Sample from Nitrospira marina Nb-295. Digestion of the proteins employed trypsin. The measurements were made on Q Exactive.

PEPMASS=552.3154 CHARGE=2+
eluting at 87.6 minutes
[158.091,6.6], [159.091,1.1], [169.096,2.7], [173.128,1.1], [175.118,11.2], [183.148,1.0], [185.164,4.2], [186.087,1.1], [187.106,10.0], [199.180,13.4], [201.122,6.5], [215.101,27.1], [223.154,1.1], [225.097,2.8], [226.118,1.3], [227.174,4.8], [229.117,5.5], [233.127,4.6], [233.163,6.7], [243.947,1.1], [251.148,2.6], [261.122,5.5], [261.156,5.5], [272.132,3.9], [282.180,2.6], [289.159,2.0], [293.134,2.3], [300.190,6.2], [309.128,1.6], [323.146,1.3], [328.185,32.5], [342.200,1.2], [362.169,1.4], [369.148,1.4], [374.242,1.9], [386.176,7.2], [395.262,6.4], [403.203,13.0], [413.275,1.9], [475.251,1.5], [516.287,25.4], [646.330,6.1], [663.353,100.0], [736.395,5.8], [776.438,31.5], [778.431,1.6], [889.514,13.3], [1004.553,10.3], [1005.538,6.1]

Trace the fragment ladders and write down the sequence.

Converting the precursor at m/z 552.3154 (2+) to neutral mass gives 1102.616 Da.

Beginning at water plus a proton (19.018), read the y ions from the C-terminus:
y1 175.118: +156.100 = R
y2 289.159: +114.041 = N
y3 403.203: +114.044 = N
y4 516.287: +113.084 = L/I
y5 663.353: +147.066 = F
y6 776.438: +113.085 = L/I
y7 889.514: +113.076 = L/I
y8 1004.553: +115.039 = D
From the final y ion to the whole peptide (MH+): 99.07 = V

For the b series, read from the N-terminus and start from a proton (1.007):
b2 215.101: +214.094 = a gap that could be D + V
b3 328.185: +113.084 = L/I

Sequence matched: VDLIFINNR (theoretical mass 1102.613 Da). Caveat: nothing in these steps tells L from I.

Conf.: 99%
Fragment annotation: 158.091: y1-NH3+; 175.118: y1+; 187.106: a2+; 199.180: int. LI-CO; 201.122: int. DL-CO; 215.101: b2+; 227.174: int. LI; 229.117: int. DL; 233.163: int. IF-CO; 261.156: int. IF; 272.132: y2-NH3+; 289.159: y2+; 300.190: a3+; 328.185: b3+; 342.200: int. DLI; 374.242: int. LIF; 386.176: y3-NH3+; 403.203: y3+; 516.287: y4+; 646.330: y5-NH3+; 663.353: y5+; 776.438: y6+; 889.514: y7+; 1004.553: y8+